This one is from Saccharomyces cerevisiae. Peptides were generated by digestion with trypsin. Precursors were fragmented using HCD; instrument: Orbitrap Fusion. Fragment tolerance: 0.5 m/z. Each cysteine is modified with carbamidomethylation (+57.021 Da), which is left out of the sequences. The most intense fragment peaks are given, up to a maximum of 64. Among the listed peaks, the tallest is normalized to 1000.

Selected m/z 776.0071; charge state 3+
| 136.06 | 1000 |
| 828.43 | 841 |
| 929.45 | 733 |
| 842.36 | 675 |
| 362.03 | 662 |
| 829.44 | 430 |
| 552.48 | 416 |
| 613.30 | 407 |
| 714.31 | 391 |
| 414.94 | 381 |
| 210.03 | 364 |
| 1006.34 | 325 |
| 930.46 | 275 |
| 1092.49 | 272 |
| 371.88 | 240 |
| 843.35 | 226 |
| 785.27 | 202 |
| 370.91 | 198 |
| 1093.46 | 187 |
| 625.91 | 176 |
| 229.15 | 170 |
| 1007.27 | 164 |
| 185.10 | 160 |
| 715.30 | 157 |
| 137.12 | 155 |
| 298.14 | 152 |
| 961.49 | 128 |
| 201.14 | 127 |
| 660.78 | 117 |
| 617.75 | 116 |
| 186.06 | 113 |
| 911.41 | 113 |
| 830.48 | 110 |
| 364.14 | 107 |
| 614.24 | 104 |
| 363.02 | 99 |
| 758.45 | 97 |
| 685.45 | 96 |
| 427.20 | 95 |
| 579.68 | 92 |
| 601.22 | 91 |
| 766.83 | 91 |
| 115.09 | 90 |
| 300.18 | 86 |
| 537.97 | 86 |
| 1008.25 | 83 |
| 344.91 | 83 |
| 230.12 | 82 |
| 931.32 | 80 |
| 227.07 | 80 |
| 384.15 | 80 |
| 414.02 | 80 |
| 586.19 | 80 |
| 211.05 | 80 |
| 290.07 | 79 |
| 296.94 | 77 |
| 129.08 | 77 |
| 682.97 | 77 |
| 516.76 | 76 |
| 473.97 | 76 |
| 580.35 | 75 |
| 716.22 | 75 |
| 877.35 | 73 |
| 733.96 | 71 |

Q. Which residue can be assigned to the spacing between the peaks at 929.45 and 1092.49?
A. The separation is 163.04, consistent with tyrosine (Y) at residue mass 163.06.

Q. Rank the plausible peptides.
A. AGYNYHGNEPMYSGATGEELR(+10.01)
Estimated confidence: 0.99

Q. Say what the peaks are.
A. 129.08 b2 | 136.06 immonium Y | 185.10 y1 | 298.14 y2 | 427.20 y3 | 552.48 b10²⁺ | 613.30 y5 | 614.24 y5 M+1 | 617.75 b11²⁺ | 660.78 y12²⁺ | 714.31 y6 | 715.30 y6 M+1 | 785.27 y7 | 842.36 y8 | 843.35 y8 M+1 | 877.35 b8 | 911.41 y9-H2O | 929.45 y9 | 930.46 y9 M+1 | 1006.34 b9 | 1007.27 b9 M+1 | 1092.49 y10 | 1093.46 y10 M+1

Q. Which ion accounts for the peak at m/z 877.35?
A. At m/z 877.35: b8, corresponding to the first 8 residues (AGYNYHGN), charge 1+.

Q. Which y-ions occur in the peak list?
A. y1, y2, y3, y5, y6, y7, y8, y9, y10 and y12.

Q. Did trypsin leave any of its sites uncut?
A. Missed cleavages: none.

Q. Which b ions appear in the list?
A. b2, b8, b9, b10 and b11.